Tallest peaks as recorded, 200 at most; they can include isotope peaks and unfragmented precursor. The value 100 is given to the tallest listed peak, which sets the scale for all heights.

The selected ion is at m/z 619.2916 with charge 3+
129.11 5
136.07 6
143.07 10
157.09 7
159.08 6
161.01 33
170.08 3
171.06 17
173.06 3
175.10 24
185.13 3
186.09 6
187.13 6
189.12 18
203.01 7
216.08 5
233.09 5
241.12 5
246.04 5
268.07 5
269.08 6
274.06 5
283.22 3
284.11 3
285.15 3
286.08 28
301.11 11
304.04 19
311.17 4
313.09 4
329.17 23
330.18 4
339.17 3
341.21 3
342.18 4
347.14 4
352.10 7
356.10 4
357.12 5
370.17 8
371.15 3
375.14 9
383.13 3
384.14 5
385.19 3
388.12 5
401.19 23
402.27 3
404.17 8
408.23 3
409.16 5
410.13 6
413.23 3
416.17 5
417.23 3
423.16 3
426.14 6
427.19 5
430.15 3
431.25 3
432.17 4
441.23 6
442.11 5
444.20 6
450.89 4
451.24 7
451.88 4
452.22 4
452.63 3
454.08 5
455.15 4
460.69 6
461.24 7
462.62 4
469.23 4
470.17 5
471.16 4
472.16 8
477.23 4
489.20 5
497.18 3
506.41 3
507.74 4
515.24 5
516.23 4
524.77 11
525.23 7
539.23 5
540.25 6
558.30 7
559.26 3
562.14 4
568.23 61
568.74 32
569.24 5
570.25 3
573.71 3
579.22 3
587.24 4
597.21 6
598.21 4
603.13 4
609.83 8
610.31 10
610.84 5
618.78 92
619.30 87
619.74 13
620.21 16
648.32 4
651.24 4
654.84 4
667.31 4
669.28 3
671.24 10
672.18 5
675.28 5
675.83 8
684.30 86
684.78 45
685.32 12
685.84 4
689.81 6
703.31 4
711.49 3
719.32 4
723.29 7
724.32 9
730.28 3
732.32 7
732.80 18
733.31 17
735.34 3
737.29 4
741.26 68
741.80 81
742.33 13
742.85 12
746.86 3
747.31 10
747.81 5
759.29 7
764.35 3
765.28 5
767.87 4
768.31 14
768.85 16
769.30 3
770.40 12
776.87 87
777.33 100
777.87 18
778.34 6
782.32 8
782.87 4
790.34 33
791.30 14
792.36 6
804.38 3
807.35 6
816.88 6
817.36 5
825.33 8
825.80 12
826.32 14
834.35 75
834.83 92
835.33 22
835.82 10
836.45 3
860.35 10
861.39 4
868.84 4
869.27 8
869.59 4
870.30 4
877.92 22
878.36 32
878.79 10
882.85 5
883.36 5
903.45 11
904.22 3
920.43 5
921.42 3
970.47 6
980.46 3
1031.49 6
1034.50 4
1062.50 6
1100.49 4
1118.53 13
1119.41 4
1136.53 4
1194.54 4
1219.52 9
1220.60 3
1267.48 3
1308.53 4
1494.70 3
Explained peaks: 175.10 = y1 +R, 401.19 = y3 +PE, 807.35 = y6 +SYR, 920.43 = y7 +I, 524.77 = y8++ +Q, 568.23 = y9++ +S, 684.30 = y11++ +MT, 741.80 = y12++ +N, 834.83 = y14++ +DA, 878.36 = y15++ +S, 189.12 = b2 +TS, 375.14 = b4 +DA, 489.20 = b5 +N, 1136.53 = b11, 903.45 = y7-NH3, 171.06 = b2-H2O, 161.01 = a2, 286.08 = b3-H2O or y2-H2O, 304.04 = b3 or y2, 776.87 = y13++ or b14++, 790.34 = y6-NH3 or b8-H2O, 1118.53 = b11-H2O or y9-NH3, 136.07 = imm. Y, 402.27 = y3 13C, 921.42 = y7 13C
Best candidate: TSDANMTSQISYRPER
Match probability: 99%
PTMs: none
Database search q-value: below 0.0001
Organism: Trichodesmium erythraeum
Order not shown by the fragments: D3-A4, M6-T7, Y12-R13, P14-E15

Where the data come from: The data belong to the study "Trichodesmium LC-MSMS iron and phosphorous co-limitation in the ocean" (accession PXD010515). The sample analysed here came from Trichodesmium erythraeum IMS101. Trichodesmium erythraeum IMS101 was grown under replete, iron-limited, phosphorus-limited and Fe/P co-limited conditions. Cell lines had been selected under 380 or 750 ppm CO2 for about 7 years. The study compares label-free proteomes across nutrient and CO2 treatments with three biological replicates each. Conditions of this sample: strain: IMS101. Proteolytic enzyme: trypsin. The instrument was Orbitrap Fusion. Expect fragment mass errors of up to 0.5 m/z.